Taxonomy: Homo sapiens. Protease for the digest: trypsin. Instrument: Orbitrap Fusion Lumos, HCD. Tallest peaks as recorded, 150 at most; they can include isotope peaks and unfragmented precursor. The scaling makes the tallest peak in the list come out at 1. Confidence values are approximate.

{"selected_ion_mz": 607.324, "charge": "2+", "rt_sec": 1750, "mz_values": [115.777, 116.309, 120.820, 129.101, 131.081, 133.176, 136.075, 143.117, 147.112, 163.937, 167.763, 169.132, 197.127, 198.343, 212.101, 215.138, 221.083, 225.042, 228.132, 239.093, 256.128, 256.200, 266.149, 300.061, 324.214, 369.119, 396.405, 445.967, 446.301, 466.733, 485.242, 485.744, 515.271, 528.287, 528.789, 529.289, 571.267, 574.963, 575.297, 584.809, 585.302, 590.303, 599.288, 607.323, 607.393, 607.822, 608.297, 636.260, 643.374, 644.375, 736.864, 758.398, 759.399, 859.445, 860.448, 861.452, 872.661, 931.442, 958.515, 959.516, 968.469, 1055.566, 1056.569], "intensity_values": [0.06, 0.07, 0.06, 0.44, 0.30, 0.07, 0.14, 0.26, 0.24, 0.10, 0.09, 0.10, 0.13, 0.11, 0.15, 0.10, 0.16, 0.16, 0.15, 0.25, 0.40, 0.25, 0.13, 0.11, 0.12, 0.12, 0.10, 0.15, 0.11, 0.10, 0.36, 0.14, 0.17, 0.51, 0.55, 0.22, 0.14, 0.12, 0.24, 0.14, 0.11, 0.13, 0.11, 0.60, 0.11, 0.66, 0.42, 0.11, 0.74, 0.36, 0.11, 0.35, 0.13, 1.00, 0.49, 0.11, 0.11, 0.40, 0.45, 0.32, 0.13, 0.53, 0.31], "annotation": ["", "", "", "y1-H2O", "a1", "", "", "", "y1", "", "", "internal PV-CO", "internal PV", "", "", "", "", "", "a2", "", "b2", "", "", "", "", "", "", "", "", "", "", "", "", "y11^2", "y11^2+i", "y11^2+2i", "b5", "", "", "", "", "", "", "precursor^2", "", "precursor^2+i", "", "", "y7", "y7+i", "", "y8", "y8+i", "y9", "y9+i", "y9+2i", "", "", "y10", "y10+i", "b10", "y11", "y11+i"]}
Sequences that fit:
  [+57.0215]-TPVTDPATGAVK [70%]
  another sequence or form [30%]
Observed mass: 1212.633 Da